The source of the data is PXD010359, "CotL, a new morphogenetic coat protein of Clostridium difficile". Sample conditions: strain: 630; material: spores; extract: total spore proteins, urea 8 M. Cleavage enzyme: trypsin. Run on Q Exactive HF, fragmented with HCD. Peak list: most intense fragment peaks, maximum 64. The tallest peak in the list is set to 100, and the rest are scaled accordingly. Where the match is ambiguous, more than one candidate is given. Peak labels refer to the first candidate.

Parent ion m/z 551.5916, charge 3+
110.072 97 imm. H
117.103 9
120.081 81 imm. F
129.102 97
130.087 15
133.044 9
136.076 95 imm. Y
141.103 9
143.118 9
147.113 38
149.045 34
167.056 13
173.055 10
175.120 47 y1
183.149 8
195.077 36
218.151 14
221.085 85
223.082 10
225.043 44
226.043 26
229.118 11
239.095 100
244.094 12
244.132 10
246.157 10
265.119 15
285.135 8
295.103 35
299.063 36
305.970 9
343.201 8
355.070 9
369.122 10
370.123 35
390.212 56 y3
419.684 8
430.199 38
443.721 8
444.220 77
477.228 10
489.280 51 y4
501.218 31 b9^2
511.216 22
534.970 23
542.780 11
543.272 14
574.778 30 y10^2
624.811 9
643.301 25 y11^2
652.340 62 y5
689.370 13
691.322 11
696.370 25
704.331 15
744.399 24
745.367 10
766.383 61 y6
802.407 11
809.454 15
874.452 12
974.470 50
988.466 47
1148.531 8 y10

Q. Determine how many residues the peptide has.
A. A total of 14 residues.

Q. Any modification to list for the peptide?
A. No, there is none to report.

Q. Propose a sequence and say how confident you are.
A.
* YGFHGTSHNYVSQR, almost certain, 99%

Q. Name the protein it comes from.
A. Acetate kinase (ackA, Q18B36), residues 178 to 191.